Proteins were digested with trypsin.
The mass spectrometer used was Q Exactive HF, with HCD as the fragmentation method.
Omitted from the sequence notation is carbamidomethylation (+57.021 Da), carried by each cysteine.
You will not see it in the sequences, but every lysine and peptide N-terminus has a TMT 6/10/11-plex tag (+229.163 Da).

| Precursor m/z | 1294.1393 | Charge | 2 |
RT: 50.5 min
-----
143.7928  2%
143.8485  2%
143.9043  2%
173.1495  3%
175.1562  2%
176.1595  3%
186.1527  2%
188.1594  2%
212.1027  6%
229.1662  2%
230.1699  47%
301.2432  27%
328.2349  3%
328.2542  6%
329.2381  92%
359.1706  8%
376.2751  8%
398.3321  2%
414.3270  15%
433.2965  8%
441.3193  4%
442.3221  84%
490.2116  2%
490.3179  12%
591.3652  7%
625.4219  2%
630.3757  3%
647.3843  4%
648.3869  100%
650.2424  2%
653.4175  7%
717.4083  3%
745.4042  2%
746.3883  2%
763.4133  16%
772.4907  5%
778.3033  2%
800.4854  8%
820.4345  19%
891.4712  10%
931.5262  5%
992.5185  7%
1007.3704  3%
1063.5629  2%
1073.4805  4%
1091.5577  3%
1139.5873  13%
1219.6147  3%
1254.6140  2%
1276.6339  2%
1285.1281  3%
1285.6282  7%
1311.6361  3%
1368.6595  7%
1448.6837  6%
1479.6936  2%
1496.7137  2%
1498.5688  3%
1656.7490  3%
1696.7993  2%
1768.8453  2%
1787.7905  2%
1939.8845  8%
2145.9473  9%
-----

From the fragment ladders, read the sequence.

Precursor m/z 1294.1393 at 2+ works out to 2586.264 Da neutral mass.

y series, reading in from the C-terminus, initial value water plus a proton (19.018):
y1 376.2751: +357.2573 = K(+229.16)
y2 433.2965: +57.0214 = G
y3 490.3179: +57.0214 = G
y4 591.3652: +101.0473 = T
y5 648.3869: +57.0217 = G
y6 763.4133: +115.0264 = a mass that would fit D
y7 820.4345: +57.0212 = G
y8 891.4712: +71.0367 = A
y9 992.5185: +101.0473 = T
y10 1139.5873: +147.0688 = F
y11 1254.6140: +115.0267 = D
y12 1311.6361: +57.0221 = G
y13 1368.6595: +57.0234 = G
y14 1496.7137: +128.0542 = Q
y15 1656.7490: +160.0353 = C(+57.02)
y16 1787.7905: +131.0415 = M
y(n) 2145.9473: +358.1568 = residues left unassigned
Delta mass, final y ion to intact peptide (MH+): 441.32 = maybe L/I + V, after taking off the terminal +229.16; order not shown

b ladder, read from the N-terminal end, beginning with a proton (1.007):
b1 329.2381: +328.2308 = V with the terminal +229.16
b2 442.3221: +113.0840 = L/I
b4 653.4175: +211.0954 = maybe N + P; order not shown
b5 800.4854: +147.0679 = F
b6 931.5262: +131.0408 = M
b7 1091.5577: +160.0315 = C(+57.02)
b8 1219.6147: +128.0570 = Q
b9 1276.6339: +57.0192 = G
b11 1448.6837: +172.0498 = maybe D + G; order not shown
b13 1696.7993: +248.1156 = maybe F + T; order not shown
b(n) 1939.8845: +243.0852 = maybe D + Q, or E + N, or G + W; order not shown

Partial sequence: VL<211.0954>FMCQGGDFTAG<115.0264>GTGGK. L = Leu or Ile.

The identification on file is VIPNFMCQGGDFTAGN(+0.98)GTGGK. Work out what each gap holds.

The gap of 211.0954 is PN, calculated 211.096.
The gap of 115.0264 is N(+0.98), calculated 115.027.
Its calculated mass is 2586.261 Da, and the precursor gives 2586.264.

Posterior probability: 99%
Labelled peaks: 212.1027 (internal PN), 230.1699 (intact tag), 301.2432 (a1), 329.2381 (b1), 359.1706 (internal PNF), 376.2751 (y1), 414.3270 (a2), 433.2965 (y2), 442.3221 (b2), 490.2116 (internal PNFM), 490.3179 (y3), 591.3652 (y4), 625.4219 (a4), 630.3757 (y5-18), 648.3869 (y5), 650.2424 (internal PNFMC), 653.4175 (b4), 745.4042 (y6-18), 746.3883 (y6-17), 763.4133 (y6), 772.4907 (a5), 778.3033 (internal PNFMCQ), 800.4854 (b5), 820.4345 (y7), 891.4712 (y8), 931.5262 (b6), 992.5185 (y9), 1063.5629 (a7), 1073.4805 (y19(2+)), 1091.5577 (b7), 1139.5873 (y10), 1219.6147 (b8), 1254.6140 (y11), 1276.6339 (b9), 1285.1281 (prec-18(2+)), 1285.6282 (prec-17(2+)), 1311.6361 (y12), 1368.6595 (y13), 1448.6837 (b11), 1479.6936 (y14-17), 1496.7137 (y14), 1656.7490 (y15), 1696.7993 (b13), 1787.7905 (y16), 1939.8845 (b16), 2145.9473 (y19)